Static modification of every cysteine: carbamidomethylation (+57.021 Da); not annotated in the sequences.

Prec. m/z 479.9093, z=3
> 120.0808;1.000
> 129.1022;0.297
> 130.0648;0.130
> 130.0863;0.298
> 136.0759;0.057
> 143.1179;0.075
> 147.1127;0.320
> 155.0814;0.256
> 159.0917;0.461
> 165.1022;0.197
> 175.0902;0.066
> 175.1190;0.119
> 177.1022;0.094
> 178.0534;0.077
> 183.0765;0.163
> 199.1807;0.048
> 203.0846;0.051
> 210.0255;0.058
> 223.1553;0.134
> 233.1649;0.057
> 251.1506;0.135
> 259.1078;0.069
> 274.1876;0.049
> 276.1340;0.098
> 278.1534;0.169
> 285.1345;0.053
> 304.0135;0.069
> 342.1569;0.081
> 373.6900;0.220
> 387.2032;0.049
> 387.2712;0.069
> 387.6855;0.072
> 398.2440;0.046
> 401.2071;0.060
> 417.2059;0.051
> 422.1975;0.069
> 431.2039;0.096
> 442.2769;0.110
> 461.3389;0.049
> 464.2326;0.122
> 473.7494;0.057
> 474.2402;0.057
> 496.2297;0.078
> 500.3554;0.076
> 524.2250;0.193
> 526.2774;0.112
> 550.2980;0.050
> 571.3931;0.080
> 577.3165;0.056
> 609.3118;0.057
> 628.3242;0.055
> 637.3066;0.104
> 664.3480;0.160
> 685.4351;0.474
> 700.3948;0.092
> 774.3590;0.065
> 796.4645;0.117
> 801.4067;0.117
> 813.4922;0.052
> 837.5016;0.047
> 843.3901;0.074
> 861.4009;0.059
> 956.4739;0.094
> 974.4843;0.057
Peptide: [-17.0265]-QAGFHIHSLWMK (firm, 99%)
Chemical formula: C68H96N18O15S; Theoretical neutral mass: 1436.7023 Da; Mass error: +2.6 ppm; Intensity explained: 64%; Cleavages seen: 9 of 11; Protein match: NACHT, LRR and PYD domains-containing protein 5 (NLRP5, P59047); Species: Homo sapiens; Neutral mass: 1436.706 Da; Residues the ladder does not order: Q1-A2, G3-F4
Annotation: 147.1127 is y1, 278.1534 is y2, 464.2326 is y3, 577.3165 is y4, 664.3480 is y5, 801.4067 is y6, 401.2071 is y6++, 526.2774 is y8++, 628.3242 is y10++, 183.0765 is b2, 524.2250 is b5, 637.3066 is b6, 387.6855 is b7++, 861.4009 is b8, 431.2039 is b8++, 974.4843 is b9, 129.1022 is y1-H2O, 130.0863 is y1-NH3, 843.3901 is b8-H2O, 422.1975 is b8-H2O++, 956.4739 is b9-H2O, 155.0814 is a2, 496.2297 is a5, 609.3118 is a6, 223.1553 is internal HI-CO, 251.1506 is internal HI, 276.1340 is internal AGF, 285.1345 is internal FH, 342.1569 is internal GFH, 387.2032 is internal SLW, 120.0808 is Imm-F, 159.0917 is Imm-W

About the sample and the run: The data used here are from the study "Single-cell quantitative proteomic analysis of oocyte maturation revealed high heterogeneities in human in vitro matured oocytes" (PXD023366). The origin of the sample is Homo sapiens. Peptides were produced with trypsin as the protease. The measurements used Q Exactive HF as the mass spectrometer and HCD for fragmentation.